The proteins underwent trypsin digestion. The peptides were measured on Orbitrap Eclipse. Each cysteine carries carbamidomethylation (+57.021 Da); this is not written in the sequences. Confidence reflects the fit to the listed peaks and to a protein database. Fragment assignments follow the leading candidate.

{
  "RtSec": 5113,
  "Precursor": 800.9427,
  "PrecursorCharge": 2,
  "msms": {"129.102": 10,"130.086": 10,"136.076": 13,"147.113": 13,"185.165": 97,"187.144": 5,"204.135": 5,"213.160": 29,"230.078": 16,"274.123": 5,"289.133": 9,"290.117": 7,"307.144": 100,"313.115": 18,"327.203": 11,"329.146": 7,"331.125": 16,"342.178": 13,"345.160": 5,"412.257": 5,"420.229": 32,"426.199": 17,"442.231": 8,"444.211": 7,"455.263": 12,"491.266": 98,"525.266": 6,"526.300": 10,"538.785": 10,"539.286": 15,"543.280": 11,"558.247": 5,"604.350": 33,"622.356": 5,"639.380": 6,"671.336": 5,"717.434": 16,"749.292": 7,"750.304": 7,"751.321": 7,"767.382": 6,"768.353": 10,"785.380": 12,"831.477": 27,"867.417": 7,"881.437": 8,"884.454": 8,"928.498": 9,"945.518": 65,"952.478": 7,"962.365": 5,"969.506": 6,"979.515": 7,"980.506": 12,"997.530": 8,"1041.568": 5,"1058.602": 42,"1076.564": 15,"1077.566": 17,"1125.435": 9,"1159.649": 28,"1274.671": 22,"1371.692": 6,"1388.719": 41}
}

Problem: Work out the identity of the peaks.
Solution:
129.102	y1-H2O
130.086	y1-NH3
147.113	y1
185.165	a2
213.160	b2
230.078	internal ND
274.123	internal IC
289.133	y2-H2O
290.117	y2-NH3
307.144	y2
313.115	internal NDT-H2O
327.203	b3
329.146	internal VND
331.125	internal NDT
342.178	internal LNN
345.160	internal AIC
412.257	internal NLIA
420.229	y3
442.231	b4
444.211	internal NDTL
455.263	internal LNNL
491.266	y4
525.266	b5-H2O
543.280	b5
604.350	y5
717.434	y6
831.477	y7
867.417	b8-NH3
884.454	b8
928.498	y8-NH3
945.518	y8
979.515	b9-H2O
980.506	b9-NH3
997.530	b9
1041.568	y9-NH3
1058.602	y9
1159.649	y10
1274.671	y11
1371.692	y12-NH3
1388.719	y12

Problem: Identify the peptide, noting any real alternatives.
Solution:
#1 LVNDTLNNLIAICK, 99%

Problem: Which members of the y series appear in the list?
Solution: y1, y2, y3, y4, y5, y6, y7, y8, y9, y10, y11 and y12.

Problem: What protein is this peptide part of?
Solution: Protein LUTEIN DEFICIENT 5, chloroplastic (KIW84_033458, A0A9D4XWY2, Pisum sativum), residues 340 to 353.

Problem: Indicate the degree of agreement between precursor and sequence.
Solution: m/z calculated: 800.9400. Resulting error: +3.4 ppm.

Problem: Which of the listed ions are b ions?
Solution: b2, b3, b4, b5, b8 and b9.